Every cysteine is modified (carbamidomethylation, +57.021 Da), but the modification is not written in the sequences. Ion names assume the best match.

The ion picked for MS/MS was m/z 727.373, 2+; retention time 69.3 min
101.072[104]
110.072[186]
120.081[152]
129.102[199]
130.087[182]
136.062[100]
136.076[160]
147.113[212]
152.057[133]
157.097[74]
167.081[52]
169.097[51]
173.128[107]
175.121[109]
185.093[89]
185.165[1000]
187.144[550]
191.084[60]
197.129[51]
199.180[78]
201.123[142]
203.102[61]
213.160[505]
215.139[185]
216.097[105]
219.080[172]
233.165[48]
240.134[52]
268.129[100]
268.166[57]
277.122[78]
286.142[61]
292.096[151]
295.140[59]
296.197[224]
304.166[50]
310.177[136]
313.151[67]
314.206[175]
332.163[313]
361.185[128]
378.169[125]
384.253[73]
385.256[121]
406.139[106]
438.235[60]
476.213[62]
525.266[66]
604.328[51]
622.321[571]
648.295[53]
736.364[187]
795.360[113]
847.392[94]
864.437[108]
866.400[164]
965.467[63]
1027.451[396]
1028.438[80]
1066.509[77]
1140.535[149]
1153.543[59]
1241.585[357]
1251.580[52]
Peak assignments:
185.165 a(2)
622.321 y(5)
187.144 internal-TI-CO
213.160 b(2)
1027.451 y(8)
1241.585 y(10)
296.197 b(3)-H2O
147.113 y(1)
129.102 y(1)-H2O
736.364 y(6)
215.139 internal-TI
130.087 y(1)-NH3
314.206 b(3)
136.076 imm Y
292.096 internal-M(+31.99)Q
1140.535 y(9)
201.123 internal-VT
310.177 y(2)
378.169 internal-TIM(+31.99)
173.128 internal-VT-CO
406.139 internal-M(+31.99)QN
216.097 internal-SQ
101.072 imm Q
847.392 y(7)-NH3
185.093 internal-PS
277.122 internal-IM(+31.99)
157.097 internal-PS-CO
313.151 internal-PSQ
525.266 y(4)
476.213 internal-PSQY
438.235 y(3)
295.140 internal-PSQ-H2O
167.081 internal-PS-H2O
197.129 internal-TI-H2O
Interpretation: IVTIM(+31.99)QNPSQYK, highly likely
Monoisotopic mass: 1452.7283 Da | Backbone bonds with an ion: 9 of 11 | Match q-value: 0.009 | Protein: Small ribosomal subunit protein uS13 (rps-18, O18240) | Species: Caenorhabditis elegans | Observed mass: 1452.731 Da

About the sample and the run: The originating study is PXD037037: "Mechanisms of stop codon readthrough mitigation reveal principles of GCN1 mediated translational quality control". Species in the dataset: Caenorhabditis elegans and Homo sapiens. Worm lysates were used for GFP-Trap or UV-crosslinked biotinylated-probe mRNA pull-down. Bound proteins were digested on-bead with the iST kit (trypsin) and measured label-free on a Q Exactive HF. Cleavage enzyme: trypsin. The instrument was Q Exactive HF, and the fragmentation method was HCD.